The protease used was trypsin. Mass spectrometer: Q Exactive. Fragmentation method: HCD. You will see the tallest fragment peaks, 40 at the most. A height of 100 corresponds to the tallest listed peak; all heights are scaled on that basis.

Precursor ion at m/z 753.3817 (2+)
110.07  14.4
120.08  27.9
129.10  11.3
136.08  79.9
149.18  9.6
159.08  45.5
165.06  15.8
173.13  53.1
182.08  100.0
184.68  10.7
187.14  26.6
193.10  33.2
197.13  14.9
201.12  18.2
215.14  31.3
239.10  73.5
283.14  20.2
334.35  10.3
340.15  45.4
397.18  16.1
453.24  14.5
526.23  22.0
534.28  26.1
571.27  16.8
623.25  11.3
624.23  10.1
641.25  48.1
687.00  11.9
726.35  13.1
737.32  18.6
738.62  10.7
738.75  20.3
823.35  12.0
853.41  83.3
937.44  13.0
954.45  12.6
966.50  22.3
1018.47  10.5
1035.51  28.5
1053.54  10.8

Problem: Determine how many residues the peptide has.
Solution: Peptide length = 14 residues.

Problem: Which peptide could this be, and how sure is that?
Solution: SLPGQNEDLVLTGY
Reliability: 0.99

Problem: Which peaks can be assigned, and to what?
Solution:
136.08: Imm-Y
159.08: int. TG
173.13: a2
182.08: y1
187.14: int. LT-CO
197.13: int. LT-H2O
201.12: b2
215.14: int. LT
239.10: y2
283.14: int. PGQ
340.15: y3
397.18: int. PGQN
453.24: y4
526.23: int. PGQNE
641.25: int. PGQNED
726.35: b7
823.35: b8-H2O
937.44: b9-NH3
954.45: b9
1035.51: b10-H2O
1053.54: b10

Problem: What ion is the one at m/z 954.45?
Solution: For m/z 954.45, the assignment is b9: the first 9 residues (SLPGQNEDL), charge 1+.

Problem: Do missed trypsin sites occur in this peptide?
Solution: Zero.

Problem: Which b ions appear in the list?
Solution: b2, b7, b9 and b10.

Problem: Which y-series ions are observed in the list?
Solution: y1, y2, y3 and y4.